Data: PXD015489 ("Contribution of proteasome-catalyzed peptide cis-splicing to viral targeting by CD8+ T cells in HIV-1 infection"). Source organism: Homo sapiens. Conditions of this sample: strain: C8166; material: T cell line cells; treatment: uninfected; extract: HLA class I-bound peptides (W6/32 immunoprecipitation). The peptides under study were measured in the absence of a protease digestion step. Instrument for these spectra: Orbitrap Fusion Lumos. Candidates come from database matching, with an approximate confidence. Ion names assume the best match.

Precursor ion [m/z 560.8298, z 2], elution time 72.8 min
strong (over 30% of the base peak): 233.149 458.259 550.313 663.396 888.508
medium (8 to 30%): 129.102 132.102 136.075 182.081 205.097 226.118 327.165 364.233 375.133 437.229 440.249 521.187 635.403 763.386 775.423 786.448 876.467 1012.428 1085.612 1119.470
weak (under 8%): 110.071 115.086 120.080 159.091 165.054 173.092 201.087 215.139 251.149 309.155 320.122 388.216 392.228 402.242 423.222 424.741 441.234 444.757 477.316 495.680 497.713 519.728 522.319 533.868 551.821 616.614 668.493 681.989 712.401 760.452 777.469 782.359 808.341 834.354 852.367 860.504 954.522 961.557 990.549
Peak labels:
132.102: y1 +L
233.149: y2 +T
458.259: y4 +PQ
437.229: b3 +WLH
550.313: b4 +L
663.396: b5 +I
760.452: b6 +P
888.508: b7 +Q
444.757: b7++
215.139: y2-H2O
440.249: y4-H2O
441.234: y4-NH3
402.242: y7-H2O++
522.319: a4
635.403: a5
551.821: prec-H2O++
226.118: internal PQ
251.149: internal LH
309.155: internal PQT-H2O
327.165: internal PQT
364.233: internal LHL
477.316: internal LHLI
110.071: Imm-H
159.091: Imm-W
Assignment: WLHLIPQTL
Estimated confidence: almost certain
Mods: none | Chemical formula: C55H85N13O12 | Explained intensity: 58% | Cleavages seen: 6 of 8 | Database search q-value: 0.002 | Protein match: Cytoplasmic dynein 1 heavy chain 1 (DYNC1H1, Q14204) | Position in protein: 4387-4395 | Observed mass: 1119.645 Da